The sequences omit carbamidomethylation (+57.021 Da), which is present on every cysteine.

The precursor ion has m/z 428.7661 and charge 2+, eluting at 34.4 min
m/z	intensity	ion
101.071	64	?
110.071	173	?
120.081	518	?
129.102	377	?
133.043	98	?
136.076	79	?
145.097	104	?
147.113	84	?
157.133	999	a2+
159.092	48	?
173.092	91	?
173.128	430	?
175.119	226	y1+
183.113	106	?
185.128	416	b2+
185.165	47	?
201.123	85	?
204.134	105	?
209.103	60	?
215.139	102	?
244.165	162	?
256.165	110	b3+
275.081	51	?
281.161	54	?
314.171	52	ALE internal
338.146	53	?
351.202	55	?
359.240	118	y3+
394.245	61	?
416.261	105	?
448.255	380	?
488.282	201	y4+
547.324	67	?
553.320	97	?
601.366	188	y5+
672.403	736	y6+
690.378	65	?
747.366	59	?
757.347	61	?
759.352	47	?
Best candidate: AIALELAR, 99%
PTMs: none; Calculated mass: 855.5178 Da; Precursor error: -0.2 ppm; Bonds covered: 5 of 7; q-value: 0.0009; Neutral mass: 855.518 Da

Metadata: Cleavage enzyme: trypsin. Spectra were recorded on Orbitrap Fusion using HCD fragmentation.